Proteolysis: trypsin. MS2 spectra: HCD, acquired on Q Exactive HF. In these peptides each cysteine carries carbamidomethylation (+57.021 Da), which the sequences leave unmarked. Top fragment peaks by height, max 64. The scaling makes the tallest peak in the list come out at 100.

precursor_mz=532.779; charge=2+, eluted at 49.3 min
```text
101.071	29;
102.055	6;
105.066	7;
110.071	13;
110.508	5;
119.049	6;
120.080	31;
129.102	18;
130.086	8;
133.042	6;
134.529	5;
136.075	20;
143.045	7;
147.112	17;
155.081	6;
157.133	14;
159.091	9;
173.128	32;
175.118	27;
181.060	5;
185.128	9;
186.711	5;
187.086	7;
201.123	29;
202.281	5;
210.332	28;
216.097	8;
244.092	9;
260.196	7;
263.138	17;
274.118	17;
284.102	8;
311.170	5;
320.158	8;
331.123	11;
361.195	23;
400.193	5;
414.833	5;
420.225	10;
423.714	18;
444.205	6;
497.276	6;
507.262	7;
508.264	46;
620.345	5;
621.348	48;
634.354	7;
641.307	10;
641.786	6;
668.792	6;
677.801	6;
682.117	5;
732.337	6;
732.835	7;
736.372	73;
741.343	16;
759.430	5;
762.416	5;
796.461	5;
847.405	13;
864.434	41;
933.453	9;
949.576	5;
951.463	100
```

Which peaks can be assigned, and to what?
175.118 = y1; 361.195 = y2; 508.264 = y3; 621.348 = y4; 736.372 = y5; 864.434 = y6; 951.463 = y7; 201.123 = b2; 444.205 = b4; 847.405 = y6-NH3; 423.714 = y6-H2O(2+); 933.453 = y7-H2O; 311.170 = b3-H2O; 173.128 = a2; 216.097 = int SQ; 244.092 = int QD; 331.123 = int SQD; 101.071 = imm. Q; 120.080 = imm. F; 159.091 = imm. W

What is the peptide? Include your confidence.
ISQDIFWR (99%)

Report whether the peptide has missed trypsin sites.
Zero missed sites.